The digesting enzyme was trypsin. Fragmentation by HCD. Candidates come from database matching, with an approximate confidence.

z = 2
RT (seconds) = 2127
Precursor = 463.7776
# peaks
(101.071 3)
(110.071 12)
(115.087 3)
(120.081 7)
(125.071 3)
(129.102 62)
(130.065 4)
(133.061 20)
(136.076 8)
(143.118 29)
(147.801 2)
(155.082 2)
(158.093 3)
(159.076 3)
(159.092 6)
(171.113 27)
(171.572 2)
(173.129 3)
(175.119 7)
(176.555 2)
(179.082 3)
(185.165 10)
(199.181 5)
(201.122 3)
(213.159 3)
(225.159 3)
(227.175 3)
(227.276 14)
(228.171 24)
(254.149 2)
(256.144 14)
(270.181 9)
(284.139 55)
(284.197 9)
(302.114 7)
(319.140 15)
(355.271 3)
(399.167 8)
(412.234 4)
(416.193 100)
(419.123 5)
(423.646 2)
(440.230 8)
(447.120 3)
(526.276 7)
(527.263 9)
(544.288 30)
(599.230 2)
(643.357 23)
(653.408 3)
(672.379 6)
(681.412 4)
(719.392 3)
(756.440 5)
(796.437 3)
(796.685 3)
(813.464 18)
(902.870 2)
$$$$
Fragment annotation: y1 +N = 133.061; y2 +W = 319.140; y3 +P = 416.193; y4 +K = 544.288; y5 +V = 643.357; y6 +I = 756.440; y7 +G = 813.464; b2 +LG = 171.113; b3 +I = 284.197; y2-NH3 = 302.114; y3-NH3 = 399.167; y4-H2O = 526.276; y4-NH3 = 527.263; y7-NH3 = 796.437; a2 = 143.118; int IV-CO = 185.165; int IV = 213.159; int VK = 228.171; int PW-CO = 256.144; int GIV = 270.181; int PW = 284.139; int KPW = 412.234; imm W = 159.092
Peptide: LGIVKPWN [secure, 99%]
Elemental formula: C45H71N11O10; Calculated monoisotopic mass: 925.5385 Da; Intensity explained: 68%; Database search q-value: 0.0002; Precursor neutral mass: 925.541 Da; Stretches of unproven order: none